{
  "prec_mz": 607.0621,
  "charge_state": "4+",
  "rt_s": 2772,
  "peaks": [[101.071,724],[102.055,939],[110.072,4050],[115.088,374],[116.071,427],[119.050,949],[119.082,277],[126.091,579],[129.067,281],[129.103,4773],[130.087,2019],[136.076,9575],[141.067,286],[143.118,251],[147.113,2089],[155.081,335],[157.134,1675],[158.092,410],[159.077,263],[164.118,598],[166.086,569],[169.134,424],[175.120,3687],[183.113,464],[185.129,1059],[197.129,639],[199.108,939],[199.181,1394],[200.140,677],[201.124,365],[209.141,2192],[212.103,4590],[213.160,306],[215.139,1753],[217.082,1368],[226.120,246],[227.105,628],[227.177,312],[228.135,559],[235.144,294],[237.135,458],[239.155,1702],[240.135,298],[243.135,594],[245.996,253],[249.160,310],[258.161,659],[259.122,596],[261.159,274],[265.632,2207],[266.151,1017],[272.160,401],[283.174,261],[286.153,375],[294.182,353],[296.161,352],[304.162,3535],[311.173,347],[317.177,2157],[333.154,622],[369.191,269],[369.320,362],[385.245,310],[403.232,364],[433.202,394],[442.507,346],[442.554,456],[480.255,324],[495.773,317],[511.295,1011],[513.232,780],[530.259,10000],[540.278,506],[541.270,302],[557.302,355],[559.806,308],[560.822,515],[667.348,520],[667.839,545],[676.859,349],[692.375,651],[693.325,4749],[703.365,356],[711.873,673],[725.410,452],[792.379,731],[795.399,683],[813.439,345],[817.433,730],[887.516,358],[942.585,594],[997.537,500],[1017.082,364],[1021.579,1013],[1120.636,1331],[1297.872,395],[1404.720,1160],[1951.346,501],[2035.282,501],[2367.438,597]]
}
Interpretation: QGKKDPPVWVTDAPNVYPEER
Posterior probability: 0.90
Error: +4.9 ppm
Cleavages seen: 8 of 20
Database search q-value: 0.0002
Protein match: Lipoprotein LPP20-like domain-containing protein (FUT82_13785, A0A0B7GUR4)
Position in protein: 25-45
Observed mass: 2424.219 Da
Residues whose order the peaks leave open: Q1-D5, P6-A13, P14-N15
Peaks accounted for: 101.071 (a1+); 102.055 (immonium E); 136.076 (immonium Y); 158.092 (a2+); 169.134 (internal PV-CO); 175.120 (y1+); 183.113 (internal VT-H2O); 197.129 (internal PV); 199.108 (internal PE-CO); 201.124 (internal VT); 212.103 (internal PN); 217.082 (internal TD); 227.105 (internal PE); 265.632 (y4++); 286.153 (y2-H2O+); 294.182 (internal PPV); 304.162 (y2+); 311.173 (internal PNV); 433.202 (y3+); 513.232 (y4-NH3+); 530.259 (y4+); 540.278 (b5-NH3+); 557.302 (b5+); 559.806 (b10-NH3++); 667.348 (b12-H2O++); 667.839 (b12-NH3++); 693.325 (y5+); 703.365 (b13-NH3++); 711.873 (b13++); 792.379 (y6+); 817.433 (b15++); 1404.720 (b13-H2O+)

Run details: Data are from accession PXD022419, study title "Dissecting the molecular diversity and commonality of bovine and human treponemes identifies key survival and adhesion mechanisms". Conditions of this sample: material: cell pellet. Digestion protease: trypsin. Measured on Q Exactive.